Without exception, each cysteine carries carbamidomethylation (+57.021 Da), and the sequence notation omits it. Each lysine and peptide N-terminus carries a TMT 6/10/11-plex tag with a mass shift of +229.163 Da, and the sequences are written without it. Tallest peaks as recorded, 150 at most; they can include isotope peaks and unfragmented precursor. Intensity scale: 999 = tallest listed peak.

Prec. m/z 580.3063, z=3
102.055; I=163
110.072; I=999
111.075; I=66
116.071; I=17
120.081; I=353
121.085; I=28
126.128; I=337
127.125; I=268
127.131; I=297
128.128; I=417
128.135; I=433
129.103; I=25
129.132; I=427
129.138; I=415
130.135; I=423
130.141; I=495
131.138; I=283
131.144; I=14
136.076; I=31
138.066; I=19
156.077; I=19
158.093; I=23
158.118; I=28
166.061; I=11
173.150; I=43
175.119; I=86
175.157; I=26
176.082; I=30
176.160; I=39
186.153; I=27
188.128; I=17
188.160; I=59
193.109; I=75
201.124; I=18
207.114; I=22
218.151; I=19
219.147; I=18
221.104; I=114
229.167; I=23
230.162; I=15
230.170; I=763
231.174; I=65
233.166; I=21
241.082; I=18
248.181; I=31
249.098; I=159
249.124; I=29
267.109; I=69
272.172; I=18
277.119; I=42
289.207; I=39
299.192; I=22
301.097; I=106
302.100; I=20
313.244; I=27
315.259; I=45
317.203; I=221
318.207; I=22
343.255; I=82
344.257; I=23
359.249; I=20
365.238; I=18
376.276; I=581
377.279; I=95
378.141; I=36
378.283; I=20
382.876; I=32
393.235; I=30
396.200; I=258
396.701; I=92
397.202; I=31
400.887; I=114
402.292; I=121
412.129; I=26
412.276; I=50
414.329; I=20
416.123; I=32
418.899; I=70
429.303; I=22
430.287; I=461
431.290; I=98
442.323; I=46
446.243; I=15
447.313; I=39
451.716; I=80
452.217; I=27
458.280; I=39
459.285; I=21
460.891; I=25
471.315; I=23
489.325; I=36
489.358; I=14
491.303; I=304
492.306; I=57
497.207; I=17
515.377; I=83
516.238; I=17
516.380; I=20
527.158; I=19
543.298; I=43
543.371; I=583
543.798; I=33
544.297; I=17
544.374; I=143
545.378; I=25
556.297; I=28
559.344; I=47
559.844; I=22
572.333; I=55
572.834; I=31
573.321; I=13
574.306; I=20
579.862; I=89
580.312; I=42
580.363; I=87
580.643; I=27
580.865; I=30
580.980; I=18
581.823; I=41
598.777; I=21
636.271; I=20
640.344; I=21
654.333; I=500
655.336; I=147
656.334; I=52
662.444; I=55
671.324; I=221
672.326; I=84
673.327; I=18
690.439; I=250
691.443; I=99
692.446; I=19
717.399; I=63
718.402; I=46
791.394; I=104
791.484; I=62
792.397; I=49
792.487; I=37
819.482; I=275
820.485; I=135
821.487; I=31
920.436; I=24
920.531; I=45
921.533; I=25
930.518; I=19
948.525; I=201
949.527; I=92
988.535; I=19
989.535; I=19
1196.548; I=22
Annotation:
376.276	y1 +K
491.303	y2 +D
654.333	y3 +M[Dioxidation]
791.394	y4 +H
396.200	y4²⁺
920.436	y5 +E
1196.548	y7 +FE
598.777	y7²⁺
317.203	b1 +S
430.287	b2 +I
543.371	b3 +I
690.439	b4 +F
819.482	b5 +E
948.525	b6 +E
543.298	b7²⁺ +H
359.249	y1-NH3
451.716	y5-H2O²⁺
516.238	y6-H2O²⁺
412.276	b2-H2O
930.518	b6-H2O
289.207	a1
402.292	a2
515.377	a3
662.444	a4
791.484	a5
920.531	a6
574.306	prec-H2O³⁺
580.312	prec³⁺
249.098	int EH-H2O
249.124	int FE-CO
267.109	int EH
277.119	int FE
301.097	int HM[Dioxidation]
416.123	int HM[Dioxidation]D
102.055	imm E
110.072	imm H
120.081	imm F
230.170	whole tag
126.128	reporter
127.125	reporter
127.131	reporter
128.128	reporter
128.135	reporter
129.132	reporter
129.138	reporter
130.135	reporter
130.141	reporter
131.138	reporter
131.144	reporter
111.075	imm H+i
121.085	imm F+i
231.174	whole tag+i
302.100	int HM[Dioxidation]+i
318.207	b1+i
377.279	y1+i
378.283	y1+2i
396.701	y4²⁺+i
397.202	y4²⁺+2i
431.290	b2+i
452.217	y5-H2O²⁺+i
492.306	y2+i
516.380	a3+i
543.798	b7²⁺+i
544.297	b7²⁺+2i
544.374	b3+i
545.378	b3+2i
580.643	prec³⁺+i
580.980	prec³⁺+2i
655.336	y3+i
656.334	y3+2i
691.443	b4+i
692.446	b4+2i
792.397	y4+i
792.487	a5+i
820.485	b5+i
821.487	b5+2i
921.533	a6+i
949.527	b6+i
Call: SIIFEEHM[Dioxidation]DK
Match confidence: very likely
Also possible: n/a
Modified residues: dioxidation on M8; Molecular formula: C71[13C]8H125N15[15N]2O24S; Matched intensity: 82%; Taxon: Mus musculus; Observed mass: 1737.897 Da

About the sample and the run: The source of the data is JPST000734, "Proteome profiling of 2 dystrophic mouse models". This one is from Mus musculus. The proteins had been digested by trypsin. Fragmentation was carried out by HCD, with Q Exactive as the instrument.